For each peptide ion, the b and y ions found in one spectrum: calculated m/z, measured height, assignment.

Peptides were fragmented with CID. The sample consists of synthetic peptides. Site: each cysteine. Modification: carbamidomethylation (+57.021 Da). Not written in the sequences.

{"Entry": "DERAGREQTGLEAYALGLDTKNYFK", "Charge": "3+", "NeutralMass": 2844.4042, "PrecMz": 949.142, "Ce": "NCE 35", "Mz": [286.147, 294.181, 343.172, 350.195, 401.178, 407.694, 457.245, 458.232, 472.215, 514.774, 522.247, 529.237, 543.285, 550.758, 571.287, 599.827, 607.300, 635.346, 671.821, 685.338, 699.382, 707.339, 716.877, 752.396, 788.871, 800.430, 814.380, 816.917, 824.390, 873.459, 880.932, 901.970, 909.442, 915.457, 942.439, 952.494, 965.984, 1016.523, 1023.498, 1028.541, 1043.486, 1074.022, 1081.044, 1085.563, 1138.069, 1159.095, 1187.605, 1195.091, 1198.647, 1269.684, 1301.175, 1342.635, 1350.157, 1365.696, 1413.672, 1432.747, 1503.784, 1576.735, 1632.827, 1647.772, 1745.911, 1802.932, 1903.980], "abundance": [1, 2, 1, 1, 1, 2, 4, 1, 1, 1, 1, 1, 1, 2, 11, 3, 4, 1, 21, 1, 3, 8, 1, 2, 20, 35, 3, 3, 26, 3, 34, 4, 14, 6, 1, 3, 39, 5, 100, 3, 2, 13, 6, 13, 27, 1, 4, 9, 7, 7, 1, 1, 10, 1, 1, 3, 6, 1, 1, 1, 1, 1, 1], "ann": ["y4++", "y2+", "b6++", "y5++", "b3+", "b7++", "y3+", "y7++", "b4+", "y8++", "b9++", "b5+", "y9++", "b10++", "y4+", "y10++", "b11++", "y11++", "b12++", "b6+", "y5+", "b13++", "y12++", "y13++", "b14++", "y6+", "b7+", "y14++", "b15++", "y15++", "b16++", "y16++", "b17++", "y7+", "b8+", "y17++", "b18++", "y18++", "b19++", "y8+", "b9+", "b20++", "y19++", "y9+", "b21++", "y20++", "y21++", "b22++", "y10+", "y11+", "y23++", "b12+", "b24++", "y24++", "b13+", "y12+", "y13+", "b14+", "y14+", "b15+", "y15+", "y16+", "y17+"]}

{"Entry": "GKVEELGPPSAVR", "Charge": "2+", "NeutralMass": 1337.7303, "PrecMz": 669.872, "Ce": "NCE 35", "Mz": [274.187, 285.192, 313.685, 342.195, 345.224, 357.195, 414.235, 432.257, 454.248, 463.259, 529.309, 533.282, 543.277, 577.314, 626.362, 641.362, 656.361, 683.383, 713.383, 796.468, 810.436, 907.488, 925.510, 994.520, 1054.553, 1065.557, 1153.621, 1164.626], "abundance": [1, 6, 1, 1, 1, 1, 5, 1, 1, 1, 5, 1, 10, 2, 87, 2, 41, 100, 41, 38, 2, 2, 27, 2, 26, 2, 18, 8], "ann": ["y2+", "b3+", "y6++", "y7++", "y3+", "b7++", "b4+", "y4+", "b9++", "y9++", "y5+", "b11++", "b5+", "y11++", "y6+", "y12++", "b6+", "y7+", "b7+", "y8+", "b8+", "b9+", "y9+", "b10+", "y10+", "b11+", "y11+", "b12+"]}

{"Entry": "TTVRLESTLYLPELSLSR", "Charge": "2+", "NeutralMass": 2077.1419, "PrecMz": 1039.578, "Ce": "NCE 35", "Mz": [375.235, 458.272, 462.267, 501.285, 539.301, 571.356, 575.351, 582.817, 639.359, 646.366, 687.885, 689.882, 700.399, 704.394, 752.406, 754.404, 787.431, 801.446, 810.946, 852.464, 888.479, 888.996, 914.531, 938.531, 952.522, 989.054, 1001.563, 1077.594, 1164.626, 1190.678, 1277.710, 1291.726, 1374.763, 1378.758, 1503.805, 1507.800, 1616.889, 1620.884, 1703.921, 1817.005, 1876.054, 1904.037], "abundance": [2, 12, 5, 1, 1, 10, 42, 1, 3, 2, 3, 3, 40, 4, 2, 4, 6, 62, 7, 4, 16, 16, 35, 18, 13, 9, 24, 43, 31, 30, 65, 22, 3, 100, 53, 24, 11, 38, 5, 6, 2, 11], "ann": ["y3+", "b4+", "y4+", "b9++", "y9++", "b5+", "y5+", "b10++", "b11++", "y11++", "b12++", "y12++", "b6+", "y6+", "b13++", "y13++", "b7+", "y7+", "y14++", "b15++", "b8+", "y15++", "y8+", "y16++", "b17++", "y17++", "b9+", "y9+", "b10+", "y10+", "b11+", "y11+", "b12+", "y12+", "b13+", "y13+", "b14+", "y14+", "b15+", "b16+", "y16+", "b17+"]}

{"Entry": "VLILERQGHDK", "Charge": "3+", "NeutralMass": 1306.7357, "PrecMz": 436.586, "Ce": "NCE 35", "Mz": [147.113, 200.103, 213.160, 228.614, 262.140, 326.244, 362.739, 370.694, 455.279, 456.220, 491.757, 523.809, 548.299, 568.370, 581.322, 584.279, 604.841, 724.472, 740.380, 852.530], "abundance": [1, 1, 9, 1, 1, 2, 1, 1, 1, 1, 14, 1, 100, 1, 2, 1, 13, 1, 1, 1], "ann": ["y1+", "y3++", "b2+", "y4++", "y2+", "b3+", "b6++", "y6++", "b8++", "y4+", "y8++", "b9++", "y9++", "b5+", "b10++", "y5+", "y10++", "b6+", "y6+", "b7+"]}

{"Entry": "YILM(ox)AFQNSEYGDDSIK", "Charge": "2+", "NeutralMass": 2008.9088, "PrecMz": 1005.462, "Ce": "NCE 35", "Mz": [347.229, 390.239, 462.256, 507.225, 537.274, 564.246, 577.283, 608.311, 628.276, 634.304, 737.328, 755.380, 797.368, 810.846, 867.388, 883.438, 923.930, 926.410, 997.481, 1013.442, 1084.513, 1127.485, 1213.556, 1255.544, 1376.619, 1402.612, 1433.641, 1473.649, 1548.667, 1620.685, 1663.694, 1733.769, 1750.726, 1846.853, 1863.811], "abundance": [6, 3, 10, 2, 10, 2, 6, 10, 1, 22, 5, 17, 38, 12, 47, 16, 17, 13, 100, 14, 8, 33, 13, 26, 13, 50, 5, 22, 5, 5, 3, 5, 1, 5, 11], "ann": ["y3+", "b3+", "y4+", "y9++", "b4+", "y10++", "y5+", "b5+", "y11++", "y6+", "y13++", "b6+", "y7+", "y14++", "y15++", "b7+", "y16++", "y8+", "b8+", "y9+", "b9+", "y10+", "b10+", "y11+", "b11+", "y12+", "b12+", "y13+", "b13+", "y14+", "b14+", "y15+", "b15+", "y16+", "b16+"]}

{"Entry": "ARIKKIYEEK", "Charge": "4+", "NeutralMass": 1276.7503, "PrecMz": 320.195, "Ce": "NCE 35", "Mz": [114.576, 138.581, 147.113, 157.113, 171.118, 199.811, 203.103, 228.146, 235.166, 237.506, 270.485, 276.155, 284.634, 291.860, 299.213, 313.183, 334.875, 341.176, 341.230, 350.878, 355.755, 377.889, 402.912, 405.198, 405.224, 437.287, 469.271, 469.325, 501.808, 525.813, 566.330, 568.261, 597.419, 681.345, 710.504, 809.440, 937.535], "abundance": [1, 1, 17, 1, 1, 1, 1, 35, 2, 1, 1, 18, 6, 18, 15, 2, 26, 15, 15, 15, 16, 100, 11, 23, 23, 14, 17, 17, 61, 1, 4, 7, 2, 1, 1, 1, 1], "ann": ["b2++", "y2++", "y1+", "b4+++", "b3++", "b5+++", "y3++", "b2+", "b4++", "b6+++", "y6+++", "y2+", "y4++", "b7+++", "b5++", "y7+++", "b8+++", "y5++", "b3+", "y8+++", "b6++", "b9+++", "y9+++", "y3+", "y6++", "b7++", "y7++", "b4+", "b8++", "y8++", "b9++", "y4+", "b5+", "y5+", "b6+", "y6+", "y7+"]}